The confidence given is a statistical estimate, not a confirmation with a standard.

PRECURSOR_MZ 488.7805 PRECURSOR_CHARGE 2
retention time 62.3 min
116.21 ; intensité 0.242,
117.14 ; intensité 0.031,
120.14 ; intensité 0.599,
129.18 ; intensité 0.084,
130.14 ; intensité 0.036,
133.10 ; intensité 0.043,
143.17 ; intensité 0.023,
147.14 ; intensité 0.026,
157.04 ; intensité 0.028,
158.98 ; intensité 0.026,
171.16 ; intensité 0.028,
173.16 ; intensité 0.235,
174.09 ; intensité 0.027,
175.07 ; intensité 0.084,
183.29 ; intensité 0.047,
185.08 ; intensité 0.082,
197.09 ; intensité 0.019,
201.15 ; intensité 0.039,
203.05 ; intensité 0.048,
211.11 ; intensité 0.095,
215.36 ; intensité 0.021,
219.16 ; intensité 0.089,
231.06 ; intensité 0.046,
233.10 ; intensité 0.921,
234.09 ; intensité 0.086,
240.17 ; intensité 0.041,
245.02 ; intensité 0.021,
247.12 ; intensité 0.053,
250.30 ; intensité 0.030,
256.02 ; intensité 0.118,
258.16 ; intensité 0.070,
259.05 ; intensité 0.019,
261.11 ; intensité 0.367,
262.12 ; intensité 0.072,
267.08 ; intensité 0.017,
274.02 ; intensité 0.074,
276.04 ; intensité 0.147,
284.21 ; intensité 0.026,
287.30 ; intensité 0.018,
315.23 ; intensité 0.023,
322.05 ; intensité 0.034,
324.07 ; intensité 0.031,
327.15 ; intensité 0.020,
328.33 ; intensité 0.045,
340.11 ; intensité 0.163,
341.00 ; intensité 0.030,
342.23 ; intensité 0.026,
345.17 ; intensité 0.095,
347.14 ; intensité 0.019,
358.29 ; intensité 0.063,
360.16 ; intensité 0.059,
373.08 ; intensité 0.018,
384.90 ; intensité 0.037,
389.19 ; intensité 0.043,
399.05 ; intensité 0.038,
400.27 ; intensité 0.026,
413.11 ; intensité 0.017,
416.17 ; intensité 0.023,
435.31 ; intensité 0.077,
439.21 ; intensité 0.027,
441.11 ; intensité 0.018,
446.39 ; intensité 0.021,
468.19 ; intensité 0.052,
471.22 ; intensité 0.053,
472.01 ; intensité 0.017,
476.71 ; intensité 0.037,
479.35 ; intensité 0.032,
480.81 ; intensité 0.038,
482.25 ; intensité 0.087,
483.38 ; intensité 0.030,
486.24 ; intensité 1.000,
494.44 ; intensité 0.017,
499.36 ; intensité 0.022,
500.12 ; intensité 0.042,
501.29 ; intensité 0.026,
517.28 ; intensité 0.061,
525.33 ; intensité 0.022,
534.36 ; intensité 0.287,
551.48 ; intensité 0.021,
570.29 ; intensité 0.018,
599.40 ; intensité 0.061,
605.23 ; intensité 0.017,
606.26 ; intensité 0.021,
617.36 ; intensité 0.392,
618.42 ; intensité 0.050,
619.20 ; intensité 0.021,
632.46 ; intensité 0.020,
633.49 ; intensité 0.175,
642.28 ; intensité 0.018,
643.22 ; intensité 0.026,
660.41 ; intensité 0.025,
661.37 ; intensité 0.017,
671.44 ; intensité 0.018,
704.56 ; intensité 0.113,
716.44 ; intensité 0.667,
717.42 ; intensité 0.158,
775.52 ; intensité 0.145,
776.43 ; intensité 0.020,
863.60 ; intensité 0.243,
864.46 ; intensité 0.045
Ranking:
1. IFVMPLEK (0.99)
Precursor mass error: +0.1 ppm
Matched intensity: 54%
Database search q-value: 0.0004
Taxon: Methylorubrum extorquens
Annotated peaks: 120.14 [immonium F], 129.18 [y1-H2O], 147.14 [y1], 233.10 [a2], 258.16 [y2-H2O], 261.11 [b2], 276.04 [y2], 360.16 [b3], 389.19 [y3], 486.24 [y4], 570.29 [b5-H2O], 599.40 [y5-H2O], 617.36 [y5], 618.42 [y5 13C], 716.44 [y6], 717.42 [y6 13C], 863.60 [y7], 864.46 [y7 13C]

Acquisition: Taxon: Methylorubrum extorquens PA1. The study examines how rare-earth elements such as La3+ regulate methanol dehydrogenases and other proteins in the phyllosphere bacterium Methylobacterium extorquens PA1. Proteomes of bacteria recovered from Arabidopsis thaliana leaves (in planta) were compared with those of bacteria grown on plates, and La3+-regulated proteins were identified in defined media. Sample conditions: strain: PA1; material: bacterial cells; setting: in planta (Arabidopsis thaliana phyllosphere). The enzyme used for digestion was trypsin. Acquisition details: instrument Orbitrap Fusion, fragmentation HCD. Fragment tolerance: 0.5 m/z.